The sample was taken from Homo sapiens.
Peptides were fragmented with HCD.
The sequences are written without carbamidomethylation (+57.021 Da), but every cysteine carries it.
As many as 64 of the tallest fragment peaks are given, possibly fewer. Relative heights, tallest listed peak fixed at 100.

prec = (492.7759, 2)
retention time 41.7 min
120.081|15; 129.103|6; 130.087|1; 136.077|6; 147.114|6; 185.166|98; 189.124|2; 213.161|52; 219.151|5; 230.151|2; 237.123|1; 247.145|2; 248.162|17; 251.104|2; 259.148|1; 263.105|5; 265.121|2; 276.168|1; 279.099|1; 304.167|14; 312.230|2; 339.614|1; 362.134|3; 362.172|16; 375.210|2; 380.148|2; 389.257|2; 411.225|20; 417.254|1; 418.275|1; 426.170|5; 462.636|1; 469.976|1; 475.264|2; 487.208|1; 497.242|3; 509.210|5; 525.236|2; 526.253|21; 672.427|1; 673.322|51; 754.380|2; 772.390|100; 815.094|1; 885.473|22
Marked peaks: 147.114: y1 +K; 248.162: y2 +T; 411.225: y3 +Y; 526.253: y4 +D; 673.322: y5 +F; 772.390: y6 +V; 885.473: y7 +L; 213.161: b2 +VL; 312.230: b3 +V; 129.103: y1-H2O; 130.087: y1-NH3; 230.151: y2-H2O; 754.380: y6-H2O; 185.166: a2; 219.151: internal VF-CO; 237.123: internal YT-CO; 247.145: internal VF; 251.104: internal DY-CO; 263.105: internal FD; 265.121: internal YT; 279.099: internal DY; 362.134: internal DYT-H2O; 362.172: internal VFD; 380.148: internal DYT; 426.170: internal FDY; 525.236: internal VFDY; 120.081: immonium F; 136.077: immonium Y
Hits:
1. VLVFDYTK: near certain
Molecular formula: C48H73N9O13; Calculated mass: 983.5328 Da; Share of listed intensity explained: 92%; Bonds covered: 7 of 7; Residues the ladder does not order: none